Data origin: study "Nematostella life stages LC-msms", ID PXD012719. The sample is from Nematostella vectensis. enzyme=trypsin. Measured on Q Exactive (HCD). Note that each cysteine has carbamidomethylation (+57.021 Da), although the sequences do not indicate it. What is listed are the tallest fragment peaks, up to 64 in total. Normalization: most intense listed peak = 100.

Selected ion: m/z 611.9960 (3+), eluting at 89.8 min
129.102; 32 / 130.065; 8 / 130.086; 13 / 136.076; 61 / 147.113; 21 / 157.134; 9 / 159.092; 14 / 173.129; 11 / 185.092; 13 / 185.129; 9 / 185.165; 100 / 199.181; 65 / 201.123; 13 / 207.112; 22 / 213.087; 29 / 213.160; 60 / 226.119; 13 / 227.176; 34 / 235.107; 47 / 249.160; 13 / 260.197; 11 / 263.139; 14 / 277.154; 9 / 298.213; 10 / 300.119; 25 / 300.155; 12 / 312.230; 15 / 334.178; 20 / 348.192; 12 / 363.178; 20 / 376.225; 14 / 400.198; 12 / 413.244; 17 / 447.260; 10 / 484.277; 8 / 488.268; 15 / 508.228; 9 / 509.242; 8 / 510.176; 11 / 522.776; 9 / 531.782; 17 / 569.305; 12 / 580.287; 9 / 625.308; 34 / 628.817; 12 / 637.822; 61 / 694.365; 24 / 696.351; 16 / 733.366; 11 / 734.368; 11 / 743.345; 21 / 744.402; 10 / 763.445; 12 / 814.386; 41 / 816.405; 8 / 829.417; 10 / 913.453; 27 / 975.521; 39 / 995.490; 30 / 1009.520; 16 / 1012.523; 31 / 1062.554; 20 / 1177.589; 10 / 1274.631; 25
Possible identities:
1) IVYALPDSPDGN(-nh3)HVLLK | 0.70
Annotated peaks: 185.165 a2, 199.181 int LL-CO, 136.076 imm Y, 637.822 y12++, 213.160 b2, 235.107 int YA, 975.521 y9, 227.176 int LL, 129.102 y1-H2O, 213.087 int PD, 300.119 int PDS, 1274.631 y12, 694.365 y13++, 207.112 int YA-CO, 147.113 y1, 1062.554 y10, 334.178 int VYA, 531.782 y10++, 488.268 y9++, 376.225 b3, 263.139 int VY, 130.086 y1-NH3, 185.092 int SP, 348.192 int YAL, 628.817 y12-H2O++, 763.445 y7, 260.197 y2, 447.260 b4, 1177.589 y11, 185.129 int AL, 522.776 y10-H2O++, 580.287 y11-H2O++, 157.134 int AL-CO